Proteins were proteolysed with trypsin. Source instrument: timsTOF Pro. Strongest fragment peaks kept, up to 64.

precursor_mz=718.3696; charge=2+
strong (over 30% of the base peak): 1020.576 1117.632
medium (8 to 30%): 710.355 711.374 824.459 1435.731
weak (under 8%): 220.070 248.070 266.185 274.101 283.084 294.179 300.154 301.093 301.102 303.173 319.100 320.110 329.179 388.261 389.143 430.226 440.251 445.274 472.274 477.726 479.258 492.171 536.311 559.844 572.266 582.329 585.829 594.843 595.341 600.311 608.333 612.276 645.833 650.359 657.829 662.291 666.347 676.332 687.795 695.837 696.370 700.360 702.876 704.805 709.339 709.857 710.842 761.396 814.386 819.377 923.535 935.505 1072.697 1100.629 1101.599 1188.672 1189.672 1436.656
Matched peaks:
- 388.261: y3 +QLK
- 445.274: y4 +G
- 582.329: y5 +H
- 711.374: y6 +E
- 824.459: y7 +I
- 923.535: y8 +V
- 1020.576: y9 +P
- 1117.632: y10 +P
- 1188.672: y11 +A
- 594.843: y11++
- 248.070: b2 +C[Carbamidomethyl]S
- 612.276: b6
- 1100.629: y10-NH3
- 585.829: y11-H2O++
- 301.093: b3-H2O
- 709.857: precursor-NH3++
- 1435.731: precursor
- 294.179: internal PPV
- 479.258: internal VIEH
- 595.341: y11++ isotope
- 1189.672: y11 isotope
Putative peptide: C[Carbamidomethyl]SAPPVIEHGQLK
Estimated confidence: 99%
Next best: -
Elemental formula: C62H102N18O19S
Precursor error: -3.0 ppm
Share of listed intensity explained: 70%
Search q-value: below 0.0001
Protein: Complement factor H isoform X1 (LOC113065508, A0A6P6M8J5)
Neutral mass: 1434.725 Da